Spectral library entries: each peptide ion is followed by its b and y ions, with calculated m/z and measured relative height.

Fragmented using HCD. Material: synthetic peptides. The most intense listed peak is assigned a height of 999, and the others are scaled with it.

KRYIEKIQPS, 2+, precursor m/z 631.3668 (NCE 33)
[
  106.050|70 y1
  203.103|999 y2
  285.203|30 b2
  331.161|60 y3
  409.748|60 b6^2+
  466.290|130 b7^2+
  530.319|599 b8^2+
  561.351|40 b4
  567.319|10 y9^2+
  572.340|20 y5
  578.846|130 b9^2+
  690.393|110 b5
  818.488|190 b6
  931.572|220 b7
  1059.631|649 b8
]

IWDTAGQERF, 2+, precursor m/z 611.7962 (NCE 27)
[
  166.086|20 y1
  300.171|220 b2
  322.187|30 y2
  415.198|70 b3
  451.230|30 y3
  516.245|20 b4
  555.254|50 y9^2+
  579.289|20 y4
  587.282|20 b5
  636.310|250 y5
  707.347|180 y6
  808.395|300 y7
  923.422|999 y8
  1109.501|210 y9
]

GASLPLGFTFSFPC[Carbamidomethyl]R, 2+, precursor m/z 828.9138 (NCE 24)
[
  175.119|20 y1
  216.098|160 b3
  329.182|90 b4
  426.235|30 b5
  432.202|200 y3
  539.319|30 b6
  579.271|60 y4
  596.340|20 b7
  664.826|999 y11^2+
  666.303|80 y5
  721.368|100 y12^2+
  743.409|20 b8
  764.884|20 y13^2+
  813.371|100 y6
  914.419|170 y7
  1061.487|80 y8
  1078.557|10 b11
  1118.509|250 y9
  1225.625|30 b12
  1231.593|70 y10
  1328.646|699 y11
]

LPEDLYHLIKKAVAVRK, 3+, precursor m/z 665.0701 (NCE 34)
[
  147.113|294 y1
  211.144|352 b2
  303.214|59 y2
  340.187|59 b3
  386.264|176 y7^2+
  402.282|59 y3
  434.714|294 b7^2+
  450.311|206 y8^2+
  455.214|176 b4
  473.319|206 y4
  491.256|118 b8^2+
  506.853|88 y9^2+
  563.395|88 y10^2+
  568.298|29 b5
  572.388|294 y5
  631.925|411 y11^2+
  643.425|676 y6
  675.893|59 b11^2+
  713.456|411 y12^2+
  769.998|235 y13^2+
  771.520|529 y7
  827.512|734 y14^2+
  868.420|206 b7
  892.033|999 y15^2+
  899.615|323 y8
  940.559|764 y16^2+
  981.504|235 b8
  1094.588|59 b9
  1125.783|118 y10
  1262.842|59 y11
]